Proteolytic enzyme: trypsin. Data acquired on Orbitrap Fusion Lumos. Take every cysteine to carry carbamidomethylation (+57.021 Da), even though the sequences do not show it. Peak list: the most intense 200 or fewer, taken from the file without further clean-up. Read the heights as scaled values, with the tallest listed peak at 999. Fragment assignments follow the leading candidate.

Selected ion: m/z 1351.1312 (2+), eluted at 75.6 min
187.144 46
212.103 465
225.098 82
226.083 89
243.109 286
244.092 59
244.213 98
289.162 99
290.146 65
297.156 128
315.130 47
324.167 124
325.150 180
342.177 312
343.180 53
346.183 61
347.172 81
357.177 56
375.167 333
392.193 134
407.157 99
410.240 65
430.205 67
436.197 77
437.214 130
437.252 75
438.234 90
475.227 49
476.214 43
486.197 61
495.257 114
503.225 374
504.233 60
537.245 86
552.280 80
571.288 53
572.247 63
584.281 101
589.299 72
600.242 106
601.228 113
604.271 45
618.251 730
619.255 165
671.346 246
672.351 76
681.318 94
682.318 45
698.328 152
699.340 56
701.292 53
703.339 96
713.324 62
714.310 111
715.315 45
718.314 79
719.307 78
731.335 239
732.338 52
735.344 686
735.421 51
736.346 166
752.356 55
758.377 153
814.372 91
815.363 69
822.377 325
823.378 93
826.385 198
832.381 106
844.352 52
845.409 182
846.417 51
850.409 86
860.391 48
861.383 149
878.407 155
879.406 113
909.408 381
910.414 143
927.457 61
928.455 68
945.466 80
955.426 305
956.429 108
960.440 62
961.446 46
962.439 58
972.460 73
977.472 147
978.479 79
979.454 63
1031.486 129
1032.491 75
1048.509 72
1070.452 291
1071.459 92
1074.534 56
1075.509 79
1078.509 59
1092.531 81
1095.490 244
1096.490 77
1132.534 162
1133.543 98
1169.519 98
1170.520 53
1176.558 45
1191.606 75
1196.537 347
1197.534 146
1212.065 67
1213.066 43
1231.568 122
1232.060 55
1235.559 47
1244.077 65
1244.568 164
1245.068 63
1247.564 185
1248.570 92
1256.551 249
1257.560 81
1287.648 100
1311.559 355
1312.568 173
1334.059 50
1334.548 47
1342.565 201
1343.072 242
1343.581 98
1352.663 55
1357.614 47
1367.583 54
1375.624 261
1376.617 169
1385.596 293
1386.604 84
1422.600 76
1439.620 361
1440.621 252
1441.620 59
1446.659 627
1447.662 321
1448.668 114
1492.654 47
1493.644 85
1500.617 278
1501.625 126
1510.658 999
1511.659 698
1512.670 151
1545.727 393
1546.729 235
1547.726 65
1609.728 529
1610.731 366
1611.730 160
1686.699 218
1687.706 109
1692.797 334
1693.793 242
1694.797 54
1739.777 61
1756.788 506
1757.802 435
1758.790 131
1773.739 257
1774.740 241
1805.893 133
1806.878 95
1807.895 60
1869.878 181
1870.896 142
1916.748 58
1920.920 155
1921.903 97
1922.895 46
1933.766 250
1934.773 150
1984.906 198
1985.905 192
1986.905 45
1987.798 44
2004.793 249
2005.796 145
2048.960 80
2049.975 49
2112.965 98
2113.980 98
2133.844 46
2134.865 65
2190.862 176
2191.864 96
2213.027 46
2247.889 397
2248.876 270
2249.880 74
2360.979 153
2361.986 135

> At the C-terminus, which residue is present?
R (arginine).

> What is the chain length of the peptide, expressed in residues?
Residues: 23.

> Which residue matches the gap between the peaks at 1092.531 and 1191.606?
Difference 99.075, in line with valine (V) (residue mass 99.068).

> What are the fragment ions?
289.16: y2
436.20: y3
537.25: y4
735.34: y6
822.38: y7
909.41: y8
1095.49: y9
1196.54: y10
1311.56: y11
1439.62: y12
1510.66: y13
1609.73: y14
1756.79: y15
1869.88: y16
1984.91: y17
2112.97: y18
589.30: b5
832.38: b7
945.47: b8
1092.53: b9
1191.61: b10
671.35: y6-CH4SO
718.31: y6-NH3
758.38: y7-CH4SO
845.41: y8-CH4SO
1031.49: y9-CH4SO
1132.53: y10-CH4SO
1247.56: y11-CH4SO
1375.62: y12-CH4SO
1422.60: y12-NH3
1446.66: y13-CH4SO
1492.65: y13-H2O
1493.64: y13-NH3
1545.73: y14-CH4SO
1692.80: y15-CH4SO
1739.78: y15-NH3
1920.92: y17-CH4SO
2048.96: y18-CH4SO
1235.56: y21-NH3²⁺
571.29: b5-H2O
699.34: b6-H2O
814.37: b7-H2O
815.36: b7-NH3
927.46: b8-H2O
1074.53: b9-H2O
1075.51: b9-NH3
187.14: a2
315.13: AQD internal
357.18: QDL internal
375.17: PNY internal
407.16: YQD internal
476.21: TPNY internal
503.23: PNYQ internal
618.25: PNYQD internal
731.34: PNYQDL internal
504.23: PNYQ internal M+1
619.26: PNYQD internal M+1
672.35: y6-CH4SO M+1
732.34: PNYQDL internal M+1
736.35: y6 M+1
823.38: y7 M+1
846.42: y8-CH4SO M+1
910.41: y8 M+1
928.46: b8-H2O M+1
1032.49: y9-CH4SO M+1
1096.49: y9 M+1
1133.54: y10-CH4SO M+1
1197.53: y10 M+1
1248.57: y11-CH4SO M+1
1312.57: y11 M+1
1376.62: y12-CH4SO M+1
1440.62: y12 M+1
1441.62: y12 M+2
1447.66: y13-CH4SO M+1
1448.67: y13-CH4SO M+2
1511.66: y13 M+1
1512.67: y13 M+2
1546.73: y14-CH4SO M+1
1547.73: y14-CH4SO M+2
1610.73: y14 M+1
1611.73: y14 M+2
1693.79: y15-CH4SO M+1
1694.80: y15-CH4SO M+2
1757.80: y15 M+1
1758.79: y15 M+2
1870.90: y16 M+1
1985.91: y17 M+1
1986.91: y17 M+2
2049.98: y18-CH4SO M+1
2113.98: y18 M+1

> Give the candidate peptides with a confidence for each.
1) LTPNYQDLFVAQDTWSSPTTM[+15.9949]NR - firm

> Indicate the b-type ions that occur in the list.
b5, b7, b8, b9 and b10.

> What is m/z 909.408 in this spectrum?
The signal at m/z 909.408 corresponds to y8, namely the last 8 residues (SSPTTMNR), charge 1+.